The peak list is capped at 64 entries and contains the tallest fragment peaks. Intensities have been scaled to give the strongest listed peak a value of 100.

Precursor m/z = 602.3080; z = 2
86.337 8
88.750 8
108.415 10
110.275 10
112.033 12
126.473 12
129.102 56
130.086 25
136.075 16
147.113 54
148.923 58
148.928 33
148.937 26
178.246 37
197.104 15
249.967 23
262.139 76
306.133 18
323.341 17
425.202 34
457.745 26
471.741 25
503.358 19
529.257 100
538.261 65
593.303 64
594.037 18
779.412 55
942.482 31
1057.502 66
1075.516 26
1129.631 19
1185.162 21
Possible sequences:
1. KHREEVYDK: 95%
Modified residues: none
Bonds covered: 4 of 8
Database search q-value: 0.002
Stretches of unproven order: H2-V6
Peak identities:
- y1-H2O, 129.102
- y1-NH3, 130.086
- imm Y, 136.075
- y1, 147.113
- y2, 262.139
- y3, 425.202
- b7(2+), 471.741
- b8(2+), 529.257
- y8(2+), 538.261
- precursor-H2O(2+), 593.303
- b6, 779.412
- b7, 942.482
- b8, 1057.502
- y8, 1075.516

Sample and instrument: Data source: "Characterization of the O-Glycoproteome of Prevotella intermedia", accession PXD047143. Biological source: Prevotella intermedia ATCC 25611 = DSM 20706. The sample: strain: ATCC 25611. Cleavage enzyme: trypsin. Acquired on Orbitrap Fusion Lumos.